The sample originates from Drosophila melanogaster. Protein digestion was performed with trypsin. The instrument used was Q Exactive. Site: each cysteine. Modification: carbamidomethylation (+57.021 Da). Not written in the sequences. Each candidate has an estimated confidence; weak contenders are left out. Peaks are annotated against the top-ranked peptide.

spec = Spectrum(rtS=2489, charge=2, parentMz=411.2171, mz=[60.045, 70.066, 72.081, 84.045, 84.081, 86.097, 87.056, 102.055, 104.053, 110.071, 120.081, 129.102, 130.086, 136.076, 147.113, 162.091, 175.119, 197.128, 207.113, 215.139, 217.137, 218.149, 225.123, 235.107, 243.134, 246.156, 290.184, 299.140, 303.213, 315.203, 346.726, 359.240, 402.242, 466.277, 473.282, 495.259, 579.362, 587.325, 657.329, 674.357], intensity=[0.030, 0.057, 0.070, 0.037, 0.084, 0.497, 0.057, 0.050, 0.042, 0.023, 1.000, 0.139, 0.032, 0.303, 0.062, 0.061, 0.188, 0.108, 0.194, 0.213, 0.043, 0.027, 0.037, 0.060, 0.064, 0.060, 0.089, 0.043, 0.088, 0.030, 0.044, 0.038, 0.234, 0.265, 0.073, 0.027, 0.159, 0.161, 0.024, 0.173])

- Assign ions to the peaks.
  {"175.12": "y_1 +R", "246.16": "y_2 +A", "359.24": "y_3 +L", "473.28": "y_4 +N", "587.33": "y_5 +N", "674.36": "y_6 +S", "235.11": "b_2 +FS", "657.33": "y_6-17", "207.11": "a_2", "60.05": "S immonium", "86.10": "L/I immonium", "87.06": "N immonium", "120.08": "F immonium"}

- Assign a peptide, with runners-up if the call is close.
  FSNNLAR [very strong, 99%]

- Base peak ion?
  What appears at m/z 120.081 is F immonium, namely the immonium ion of phenylalanine.

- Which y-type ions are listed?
  y1, y2, y3, y4, y5 and y6.